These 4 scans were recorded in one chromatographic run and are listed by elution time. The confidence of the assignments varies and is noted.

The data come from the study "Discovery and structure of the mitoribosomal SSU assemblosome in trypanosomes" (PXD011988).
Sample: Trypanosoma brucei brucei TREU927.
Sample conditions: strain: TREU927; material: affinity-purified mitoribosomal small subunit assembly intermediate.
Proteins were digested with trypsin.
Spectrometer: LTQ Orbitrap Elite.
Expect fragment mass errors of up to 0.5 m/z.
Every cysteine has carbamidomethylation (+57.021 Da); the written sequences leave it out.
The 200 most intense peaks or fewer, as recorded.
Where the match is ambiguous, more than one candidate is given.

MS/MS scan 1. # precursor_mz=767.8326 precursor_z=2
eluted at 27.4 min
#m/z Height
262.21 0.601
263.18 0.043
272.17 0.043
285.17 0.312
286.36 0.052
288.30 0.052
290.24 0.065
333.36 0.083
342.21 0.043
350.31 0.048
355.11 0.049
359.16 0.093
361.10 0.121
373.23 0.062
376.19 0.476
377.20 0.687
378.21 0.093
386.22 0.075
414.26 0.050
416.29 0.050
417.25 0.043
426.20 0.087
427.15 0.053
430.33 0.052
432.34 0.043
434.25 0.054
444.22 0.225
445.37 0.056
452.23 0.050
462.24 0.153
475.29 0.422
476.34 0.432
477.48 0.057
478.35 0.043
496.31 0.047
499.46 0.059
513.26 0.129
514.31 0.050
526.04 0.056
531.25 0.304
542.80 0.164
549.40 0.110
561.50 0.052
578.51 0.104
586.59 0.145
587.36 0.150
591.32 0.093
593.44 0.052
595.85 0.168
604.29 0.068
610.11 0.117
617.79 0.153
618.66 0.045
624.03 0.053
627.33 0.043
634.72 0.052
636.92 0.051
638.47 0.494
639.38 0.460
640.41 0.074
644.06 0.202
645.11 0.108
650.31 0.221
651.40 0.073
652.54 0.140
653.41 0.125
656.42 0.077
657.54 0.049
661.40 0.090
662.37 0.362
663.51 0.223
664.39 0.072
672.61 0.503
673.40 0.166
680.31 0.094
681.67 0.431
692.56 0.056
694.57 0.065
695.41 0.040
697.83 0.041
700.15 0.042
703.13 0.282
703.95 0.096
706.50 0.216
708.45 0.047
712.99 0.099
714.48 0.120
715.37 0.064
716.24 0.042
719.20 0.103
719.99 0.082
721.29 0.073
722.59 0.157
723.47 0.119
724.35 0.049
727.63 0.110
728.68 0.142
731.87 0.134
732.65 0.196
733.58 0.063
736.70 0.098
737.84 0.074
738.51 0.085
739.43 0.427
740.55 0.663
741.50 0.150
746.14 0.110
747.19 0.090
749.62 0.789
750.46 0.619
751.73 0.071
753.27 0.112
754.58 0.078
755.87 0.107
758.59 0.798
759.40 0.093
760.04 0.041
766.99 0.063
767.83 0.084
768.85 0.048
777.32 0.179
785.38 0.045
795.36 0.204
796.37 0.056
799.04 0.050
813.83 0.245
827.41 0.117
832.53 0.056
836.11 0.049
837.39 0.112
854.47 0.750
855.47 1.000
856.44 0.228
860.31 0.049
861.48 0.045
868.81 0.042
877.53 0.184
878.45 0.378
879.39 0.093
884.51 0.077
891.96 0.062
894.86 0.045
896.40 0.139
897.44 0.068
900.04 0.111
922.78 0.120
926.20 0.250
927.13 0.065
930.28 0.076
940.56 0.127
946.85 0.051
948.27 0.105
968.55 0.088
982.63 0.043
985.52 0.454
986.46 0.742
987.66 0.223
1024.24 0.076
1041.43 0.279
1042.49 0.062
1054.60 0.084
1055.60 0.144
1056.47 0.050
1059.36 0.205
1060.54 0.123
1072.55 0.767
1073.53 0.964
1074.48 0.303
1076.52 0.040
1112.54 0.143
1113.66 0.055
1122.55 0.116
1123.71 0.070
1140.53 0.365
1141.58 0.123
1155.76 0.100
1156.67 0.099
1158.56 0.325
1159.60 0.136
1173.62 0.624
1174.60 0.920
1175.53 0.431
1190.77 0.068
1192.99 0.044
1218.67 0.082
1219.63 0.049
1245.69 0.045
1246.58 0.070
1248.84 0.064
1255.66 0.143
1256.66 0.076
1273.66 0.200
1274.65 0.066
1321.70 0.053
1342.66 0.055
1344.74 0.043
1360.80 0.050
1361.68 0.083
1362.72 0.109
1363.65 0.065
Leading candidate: ATGMTSMDTYVN[Deamidated]SR
Assignment confidence: high, 95%
Next best: none in contention
Mass error: +4.4 ppm
Explained intensity: 41%
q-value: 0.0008
Peak annotations:
mz,ion
855.47,y7
1073.53,y9
1174.60,y10
758.59,precursor-H2O(2+)
986.46,y8
377.20,y3
740.55,y6
262.21,y2
639.38,y5
476.34,y4
1175.53,y10 iso1
878.45,b9-H2O
1140.53,b11-H2O
662.37,b7-H2O
1158.56,b11
531.25,b6-H2O
1074.48,y9 iso1
1041.43,b10-H2O
856.44,y7 iso1
444.22,b5-H2O
987.66,y8 iso1
795.36,b8
1273.66,b12
777.32,b8-H2O
462.24,b5
741.50,y6 iso1
896.40,b9
1159.60,b11 iso1
1141.58,b11-H2O iso1
361.10,b4
837.39,y7-H2O
549.40,b6
1362.72,y12
680.31,b7
378.21,y3 iso1
879.39,b9-H2O iso1
640.41,y5 iso1
897.44,b9 iso1
1274.65,b12 iso1
1363.65,y12 iso1
1042.49,b10-H2O iso1
477.48,y4 iso1
445.37,b5-H2O iso1
796.37,b8 iso1
1342.66,b13-H2O
434.25,a5

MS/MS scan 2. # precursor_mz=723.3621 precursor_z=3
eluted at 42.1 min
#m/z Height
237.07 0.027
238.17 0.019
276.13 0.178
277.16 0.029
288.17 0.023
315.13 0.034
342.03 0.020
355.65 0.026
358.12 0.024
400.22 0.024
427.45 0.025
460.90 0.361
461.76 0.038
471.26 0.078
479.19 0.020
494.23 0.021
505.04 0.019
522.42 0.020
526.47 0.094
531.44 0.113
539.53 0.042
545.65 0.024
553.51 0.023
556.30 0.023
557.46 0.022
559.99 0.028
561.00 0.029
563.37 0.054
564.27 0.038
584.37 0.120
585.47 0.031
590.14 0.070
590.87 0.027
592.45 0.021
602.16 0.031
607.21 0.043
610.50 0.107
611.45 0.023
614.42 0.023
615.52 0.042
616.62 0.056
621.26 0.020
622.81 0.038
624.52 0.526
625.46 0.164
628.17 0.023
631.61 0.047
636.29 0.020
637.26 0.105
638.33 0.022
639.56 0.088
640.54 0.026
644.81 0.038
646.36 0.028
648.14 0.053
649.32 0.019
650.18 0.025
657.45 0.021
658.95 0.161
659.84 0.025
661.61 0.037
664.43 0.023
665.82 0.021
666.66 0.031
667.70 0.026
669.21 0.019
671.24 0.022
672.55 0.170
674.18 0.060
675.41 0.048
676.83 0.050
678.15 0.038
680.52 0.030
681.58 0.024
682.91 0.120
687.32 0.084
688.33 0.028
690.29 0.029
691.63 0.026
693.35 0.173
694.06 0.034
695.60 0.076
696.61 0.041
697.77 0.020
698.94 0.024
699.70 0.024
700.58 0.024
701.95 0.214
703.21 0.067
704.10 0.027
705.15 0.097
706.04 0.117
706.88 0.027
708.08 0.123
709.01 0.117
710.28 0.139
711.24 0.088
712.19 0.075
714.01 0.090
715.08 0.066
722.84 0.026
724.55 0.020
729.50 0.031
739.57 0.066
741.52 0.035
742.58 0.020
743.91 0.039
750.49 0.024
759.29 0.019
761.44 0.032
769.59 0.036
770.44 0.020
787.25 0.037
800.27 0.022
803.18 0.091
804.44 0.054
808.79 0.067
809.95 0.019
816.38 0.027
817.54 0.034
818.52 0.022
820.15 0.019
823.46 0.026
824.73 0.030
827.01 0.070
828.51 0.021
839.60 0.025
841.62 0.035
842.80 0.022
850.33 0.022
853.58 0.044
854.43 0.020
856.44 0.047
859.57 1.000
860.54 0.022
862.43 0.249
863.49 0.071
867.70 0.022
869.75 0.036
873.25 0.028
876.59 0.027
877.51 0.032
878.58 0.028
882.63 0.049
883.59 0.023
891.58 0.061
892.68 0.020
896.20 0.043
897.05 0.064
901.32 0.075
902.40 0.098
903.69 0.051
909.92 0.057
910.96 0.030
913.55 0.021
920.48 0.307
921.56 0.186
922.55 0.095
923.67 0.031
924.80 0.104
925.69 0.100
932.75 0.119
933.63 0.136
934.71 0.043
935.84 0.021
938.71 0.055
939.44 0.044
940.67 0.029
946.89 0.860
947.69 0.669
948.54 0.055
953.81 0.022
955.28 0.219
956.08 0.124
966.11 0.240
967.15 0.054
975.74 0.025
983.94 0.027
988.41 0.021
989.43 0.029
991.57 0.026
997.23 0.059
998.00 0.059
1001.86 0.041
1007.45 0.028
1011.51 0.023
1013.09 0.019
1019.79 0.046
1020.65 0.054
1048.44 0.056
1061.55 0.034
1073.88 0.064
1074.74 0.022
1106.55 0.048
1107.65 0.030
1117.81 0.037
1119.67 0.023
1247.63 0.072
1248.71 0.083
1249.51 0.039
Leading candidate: KFQDHLYEGEPLFM[Oxidation]QLR with an M+1 precursor
Assignment confidence: very high, 99%
Next best: none in contention
Explained intensity: 24%
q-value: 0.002
Peak annotations:
mz,ion
946.89,y15(2+)
624.52,b10(2+)
460.90,y7(2+)
920.48,y7
921.56,y7 iso1
276.13,b2
693.35,y5-NH3
710.28,y5
531.44,b8(2+)
902.40,y7-H2O
803.18,b13(2+)
1247.63,b10
563.37,y4
1106.55,y9
1061.55,b8
1107.65,y9 iso1
823.46,y6
288.17,y2

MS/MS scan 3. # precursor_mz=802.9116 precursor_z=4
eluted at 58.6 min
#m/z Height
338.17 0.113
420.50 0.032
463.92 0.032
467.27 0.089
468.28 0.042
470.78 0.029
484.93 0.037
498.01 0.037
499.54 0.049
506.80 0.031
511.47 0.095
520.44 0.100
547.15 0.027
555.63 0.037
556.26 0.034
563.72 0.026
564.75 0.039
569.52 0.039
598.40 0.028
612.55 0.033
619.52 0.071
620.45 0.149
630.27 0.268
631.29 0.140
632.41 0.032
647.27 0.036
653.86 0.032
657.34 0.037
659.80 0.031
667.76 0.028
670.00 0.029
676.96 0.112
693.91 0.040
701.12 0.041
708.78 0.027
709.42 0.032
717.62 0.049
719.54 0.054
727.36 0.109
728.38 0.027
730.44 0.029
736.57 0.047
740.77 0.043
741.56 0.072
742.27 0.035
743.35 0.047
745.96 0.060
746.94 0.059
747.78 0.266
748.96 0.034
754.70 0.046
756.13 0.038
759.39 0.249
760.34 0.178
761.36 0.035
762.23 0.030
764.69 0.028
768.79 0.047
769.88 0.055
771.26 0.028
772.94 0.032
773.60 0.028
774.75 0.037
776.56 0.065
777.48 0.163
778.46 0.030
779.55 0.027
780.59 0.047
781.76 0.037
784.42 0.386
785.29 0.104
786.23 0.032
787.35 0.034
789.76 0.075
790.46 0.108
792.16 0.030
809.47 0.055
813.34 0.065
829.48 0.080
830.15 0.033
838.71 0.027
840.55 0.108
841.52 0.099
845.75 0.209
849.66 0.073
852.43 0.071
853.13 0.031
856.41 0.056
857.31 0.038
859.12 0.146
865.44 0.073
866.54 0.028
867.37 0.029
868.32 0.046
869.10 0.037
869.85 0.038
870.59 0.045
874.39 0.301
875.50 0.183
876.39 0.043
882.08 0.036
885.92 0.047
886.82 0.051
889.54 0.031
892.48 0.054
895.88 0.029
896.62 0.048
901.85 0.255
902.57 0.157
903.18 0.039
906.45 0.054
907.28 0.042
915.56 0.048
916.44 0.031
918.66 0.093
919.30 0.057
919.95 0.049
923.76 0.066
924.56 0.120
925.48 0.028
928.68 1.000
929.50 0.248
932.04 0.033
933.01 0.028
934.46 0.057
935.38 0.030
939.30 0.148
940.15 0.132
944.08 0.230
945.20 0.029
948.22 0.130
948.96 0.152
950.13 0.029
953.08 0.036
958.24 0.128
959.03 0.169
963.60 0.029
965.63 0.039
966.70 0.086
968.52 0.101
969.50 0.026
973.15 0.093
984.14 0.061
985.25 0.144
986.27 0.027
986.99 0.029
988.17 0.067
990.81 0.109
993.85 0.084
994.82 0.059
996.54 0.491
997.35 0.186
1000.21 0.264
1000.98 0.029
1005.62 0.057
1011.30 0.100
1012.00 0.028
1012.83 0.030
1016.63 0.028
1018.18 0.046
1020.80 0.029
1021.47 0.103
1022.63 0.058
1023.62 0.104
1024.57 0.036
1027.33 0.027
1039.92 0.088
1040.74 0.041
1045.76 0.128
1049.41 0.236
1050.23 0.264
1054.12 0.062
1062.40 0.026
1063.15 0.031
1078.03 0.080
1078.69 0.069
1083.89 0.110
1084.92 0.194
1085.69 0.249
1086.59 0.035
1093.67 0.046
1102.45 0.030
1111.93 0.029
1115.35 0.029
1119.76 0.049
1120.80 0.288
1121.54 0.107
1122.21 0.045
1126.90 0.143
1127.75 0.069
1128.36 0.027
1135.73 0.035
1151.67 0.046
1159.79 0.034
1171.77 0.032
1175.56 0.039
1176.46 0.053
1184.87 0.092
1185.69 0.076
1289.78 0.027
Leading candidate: RAIQEELQAAELPEVLDEEVNRYHDLK with an M+1 precursor
Assignment confidence: moderate, 75%
Next best: RAIQEELQAAELPEVLDEEVN[Deamidated]RYHDLK (very low, 15%)
The 1 Da shift has two readings: isotope or deamidation.
Peak annotations (top candidate):
mz,ion
928.68,y15(2+)
784.42,y20-H2O(3+) or y20-NH3(3+)
1120.80,y19(2+)
1049.41,y17(2+)
1084.92,y18(2+)
620.45,b11(2+)
985.25,y16(2+)
676.96,b12(2+)
727.36,b6
840.55,b7
1021.47,b9-H2O or b26(3+)
968.52,b8
520.44,b9(2+)
1184.87,y20(2+)
598.40,b5
728.38,b6 iso1
969.50,b8 iso1

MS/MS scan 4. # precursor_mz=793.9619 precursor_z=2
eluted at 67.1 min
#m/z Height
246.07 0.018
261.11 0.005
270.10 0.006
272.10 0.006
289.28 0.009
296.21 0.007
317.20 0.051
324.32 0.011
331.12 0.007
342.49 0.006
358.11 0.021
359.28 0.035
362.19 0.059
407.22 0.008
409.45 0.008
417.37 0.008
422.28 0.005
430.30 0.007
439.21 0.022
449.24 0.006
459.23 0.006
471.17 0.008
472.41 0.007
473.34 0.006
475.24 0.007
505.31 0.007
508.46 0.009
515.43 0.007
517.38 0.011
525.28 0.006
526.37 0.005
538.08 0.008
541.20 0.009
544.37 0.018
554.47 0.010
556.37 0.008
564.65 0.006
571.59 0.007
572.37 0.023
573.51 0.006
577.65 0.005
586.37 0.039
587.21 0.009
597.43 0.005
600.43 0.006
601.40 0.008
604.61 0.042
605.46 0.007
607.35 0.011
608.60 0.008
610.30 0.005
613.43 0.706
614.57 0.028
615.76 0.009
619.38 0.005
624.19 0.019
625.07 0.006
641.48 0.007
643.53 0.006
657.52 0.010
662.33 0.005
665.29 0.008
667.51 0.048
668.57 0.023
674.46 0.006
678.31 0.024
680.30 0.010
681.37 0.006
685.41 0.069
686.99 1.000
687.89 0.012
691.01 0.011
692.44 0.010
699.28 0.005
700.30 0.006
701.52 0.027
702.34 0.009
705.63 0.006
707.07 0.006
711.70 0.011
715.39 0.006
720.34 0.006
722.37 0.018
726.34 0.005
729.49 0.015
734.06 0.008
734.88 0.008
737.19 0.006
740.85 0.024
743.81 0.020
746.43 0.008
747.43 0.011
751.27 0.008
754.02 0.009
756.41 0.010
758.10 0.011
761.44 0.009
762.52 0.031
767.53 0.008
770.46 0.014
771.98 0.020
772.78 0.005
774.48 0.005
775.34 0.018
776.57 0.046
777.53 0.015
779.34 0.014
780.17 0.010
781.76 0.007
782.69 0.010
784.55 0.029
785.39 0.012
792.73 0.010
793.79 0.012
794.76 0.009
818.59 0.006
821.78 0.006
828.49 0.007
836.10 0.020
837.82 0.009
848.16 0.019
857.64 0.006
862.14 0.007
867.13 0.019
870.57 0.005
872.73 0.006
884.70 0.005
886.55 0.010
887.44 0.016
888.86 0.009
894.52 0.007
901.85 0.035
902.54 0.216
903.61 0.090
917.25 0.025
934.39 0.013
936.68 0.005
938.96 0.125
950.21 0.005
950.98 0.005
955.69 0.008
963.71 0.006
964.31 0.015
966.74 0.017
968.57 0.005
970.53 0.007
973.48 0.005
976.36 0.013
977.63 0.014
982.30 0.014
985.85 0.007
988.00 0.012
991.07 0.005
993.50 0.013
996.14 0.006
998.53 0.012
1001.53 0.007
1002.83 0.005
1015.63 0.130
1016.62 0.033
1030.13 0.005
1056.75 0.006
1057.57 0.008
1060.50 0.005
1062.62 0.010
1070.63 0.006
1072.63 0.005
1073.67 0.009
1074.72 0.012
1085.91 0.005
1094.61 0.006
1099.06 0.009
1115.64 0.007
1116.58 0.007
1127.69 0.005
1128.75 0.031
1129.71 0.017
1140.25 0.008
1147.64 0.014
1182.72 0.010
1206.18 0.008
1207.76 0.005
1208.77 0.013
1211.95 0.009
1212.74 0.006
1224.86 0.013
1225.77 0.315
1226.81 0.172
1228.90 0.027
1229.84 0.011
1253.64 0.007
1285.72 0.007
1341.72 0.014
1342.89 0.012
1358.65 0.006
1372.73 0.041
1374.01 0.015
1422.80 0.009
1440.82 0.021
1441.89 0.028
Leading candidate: TIFPLINSN[Deamidated]NLLVK
Assignment confidence: moderate, 75%
Next best: TIFPLINSNN[Deamidated]LLVK (very low, 15%); TIFPLIN[Deamidated]SNNLLVK (very low, 5%)
Positional isomers that this scan does not fully resolve.
Peak annotations (top candidate):
mz,ion
686.99,y12(2+)
613.43,y11(2+)
1225.77,y11
902.54,y8
1226.81,y11 iso1
1015.63,y9
903.61,y8 iso1
685.41,b6
362.19,b3
667.51,b6-H2O
1372.73,y12
586.37,y5
359.28,y3
1016.62,y9 iso1
1128.75,y10
701.52,y6
572.37,b5
668.57,b6-H2O iso1
1440.82,b13
1129.71,y10 iso1
702.34,y6 iso1
587.21,y5 iso1
573.51,b5 iso1